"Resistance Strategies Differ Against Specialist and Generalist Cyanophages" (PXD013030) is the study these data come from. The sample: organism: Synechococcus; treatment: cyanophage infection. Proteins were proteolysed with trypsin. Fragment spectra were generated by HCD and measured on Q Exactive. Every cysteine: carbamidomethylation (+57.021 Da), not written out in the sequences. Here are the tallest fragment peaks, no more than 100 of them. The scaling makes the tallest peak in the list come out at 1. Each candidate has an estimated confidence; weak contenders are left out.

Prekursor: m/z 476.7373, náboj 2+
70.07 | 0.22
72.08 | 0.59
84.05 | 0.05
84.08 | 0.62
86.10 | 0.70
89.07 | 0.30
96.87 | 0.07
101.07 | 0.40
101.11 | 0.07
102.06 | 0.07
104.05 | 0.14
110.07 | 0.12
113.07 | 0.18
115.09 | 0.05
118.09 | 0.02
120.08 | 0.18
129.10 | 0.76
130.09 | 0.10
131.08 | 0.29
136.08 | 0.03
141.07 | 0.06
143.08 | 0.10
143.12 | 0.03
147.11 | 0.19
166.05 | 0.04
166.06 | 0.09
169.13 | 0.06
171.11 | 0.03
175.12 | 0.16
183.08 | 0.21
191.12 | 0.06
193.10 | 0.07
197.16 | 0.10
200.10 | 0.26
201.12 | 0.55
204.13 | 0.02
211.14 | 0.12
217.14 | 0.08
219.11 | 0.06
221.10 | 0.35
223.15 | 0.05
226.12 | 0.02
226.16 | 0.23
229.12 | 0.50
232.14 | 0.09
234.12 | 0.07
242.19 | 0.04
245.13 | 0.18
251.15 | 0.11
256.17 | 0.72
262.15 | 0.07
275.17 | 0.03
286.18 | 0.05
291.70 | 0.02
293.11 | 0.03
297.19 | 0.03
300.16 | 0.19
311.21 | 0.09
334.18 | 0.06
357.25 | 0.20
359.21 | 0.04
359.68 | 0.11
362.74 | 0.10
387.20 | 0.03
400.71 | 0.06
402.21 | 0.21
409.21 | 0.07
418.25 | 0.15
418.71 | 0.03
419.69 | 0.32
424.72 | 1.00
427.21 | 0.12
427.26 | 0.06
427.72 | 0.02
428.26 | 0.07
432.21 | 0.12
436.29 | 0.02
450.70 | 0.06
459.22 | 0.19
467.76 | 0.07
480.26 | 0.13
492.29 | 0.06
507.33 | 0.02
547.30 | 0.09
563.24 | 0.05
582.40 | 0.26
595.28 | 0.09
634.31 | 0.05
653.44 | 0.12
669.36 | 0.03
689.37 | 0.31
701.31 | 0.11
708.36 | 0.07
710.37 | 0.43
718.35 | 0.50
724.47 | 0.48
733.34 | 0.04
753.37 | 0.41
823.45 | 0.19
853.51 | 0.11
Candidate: AQGGM[Oxidation]FLGR
Probability: 0.90
Close rivals: none
Formula: C40H65N13O12S
Monoisotopic mass: 951.4596 Da
Bonds covered: 4 of 8
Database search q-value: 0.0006
Precursor neutral mass: 951.460 Da
Residues whose order the peaks leave open: A1-Q2, G3-M5, F6-L7
Peak annotations:
175.12	y1
232.14	y2
492.29	y4
753.37	y7
200.10	b2
689.37	y7-CH4SO
183.08	b2-NH3
84.05	imm(Q-NH3)
86.10	imm(L/I)
101.07	imm(Q)
104.05	imm(M)
120.08	imm(F)